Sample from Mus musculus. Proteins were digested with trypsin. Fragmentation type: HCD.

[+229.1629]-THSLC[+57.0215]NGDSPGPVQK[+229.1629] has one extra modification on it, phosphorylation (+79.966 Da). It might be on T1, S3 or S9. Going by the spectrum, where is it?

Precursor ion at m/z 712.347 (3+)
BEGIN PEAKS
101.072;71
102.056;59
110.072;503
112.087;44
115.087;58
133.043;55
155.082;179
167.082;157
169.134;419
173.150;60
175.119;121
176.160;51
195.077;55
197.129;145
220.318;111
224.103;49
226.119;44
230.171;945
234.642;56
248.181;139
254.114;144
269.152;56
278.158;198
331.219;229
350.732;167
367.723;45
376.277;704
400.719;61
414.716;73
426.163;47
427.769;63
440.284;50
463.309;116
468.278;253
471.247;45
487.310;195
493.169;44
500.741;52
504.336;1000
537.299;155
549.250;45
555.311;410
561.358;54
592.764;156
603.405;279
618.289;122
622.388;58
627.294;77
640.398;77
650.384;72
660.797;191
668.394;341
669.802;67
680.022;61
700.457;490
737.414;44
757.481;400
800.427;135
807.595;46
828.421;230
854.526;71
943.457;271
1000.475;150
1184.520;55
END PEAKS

A modification at S9 accounts for b3 at 555.311, b4 at 668.394 and b5 at 828.421, whereas one at S3 does not. Localization to S9 is in line with b2 at 468.278, b3 at 555.311 and b4 at 668.394; localization to T1 is not. The site is S9: [+229.1629]-THSLC[+57.0215]NGDS[+79.9663]PGPVQK[+229.1629].

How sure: 0.90
Annotation: 504.336 = y2 | 230.171 = tag ion | 376.277 = y1 | 110.072 = immonium H | 700.457 = y4 | 169.134 = int. PV-CO | 555.311 = b3 | 757.481 = y5 | 668.394 = b4 | 603.405 = y3 | 468.278 = b2 | 828.421 = b5 | 331.219 = b1 | 278.158 = b3²⁺ | 487.310 = y2-NH3 | 155.082 = int. PG | 350.732 = y4²⁺ | 537.299 = b3-H2O | 197.129 = int. PV | 800.427 = a5 | 640.398 = a4 | 414.716 = b5²⁺ | 650.384 = b4-H2O | 101.072 = immonium Q | 854.526 = y6 | 427.769 = y6²⁺ | 269.152 = b3-H2O²⁺ | 234.642 = b2²⁺ | 133.043 = immonium C(cam) | 440.284 = a2 | 549.250 = b8-NH3²⁺